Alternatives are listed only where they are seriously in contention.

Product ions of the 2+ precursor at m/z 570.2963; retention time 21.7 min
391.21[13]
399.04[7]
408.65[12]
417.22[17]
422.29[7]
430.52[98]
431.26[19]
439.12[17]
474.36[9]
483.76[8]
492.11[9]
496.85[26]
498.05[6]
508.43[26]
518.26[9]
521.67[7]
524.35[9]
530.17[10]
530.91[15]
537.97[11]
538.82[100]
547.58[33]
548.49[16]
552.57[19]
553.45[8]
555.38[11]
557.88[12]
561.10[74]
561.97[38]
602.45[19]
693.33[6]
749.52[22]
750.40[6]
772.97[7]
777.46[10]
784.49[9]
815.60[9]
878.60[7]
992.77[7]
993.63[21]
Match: FDQFK[Carbamidomethyl]GNVK
Match confidence: 0.70
Observed mass: 1138.578 Da
Assigned peaks: 417.22: y4, 602.45: y5, 749.52: y6, 992.77: y8, 496.85: y8²⁺, 391.21: b3, 993.63: b8, 561.10: precursor-H2O²⁺, 750.40: y6 M+1

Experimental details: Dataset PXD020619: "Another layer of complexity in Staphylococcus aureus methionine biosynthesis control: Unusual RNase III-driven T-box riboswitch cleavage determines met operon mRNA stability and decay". Material from Staphylococcus aureus subsp. aureus str. Newman was analysed. Sample conditions: strain: Newman; material: cells; medium: chemically defined medium without methionine; treatment: methionine addition after methionine deprivation; dose: 10 mM methionine; time: 60 min after methionine addition; method: Orbitrap Elite, label-free. The proteins had been digested by trypsin. Fragmentation used: CID. Expect fragment mass errors of up to 0.5 m/z.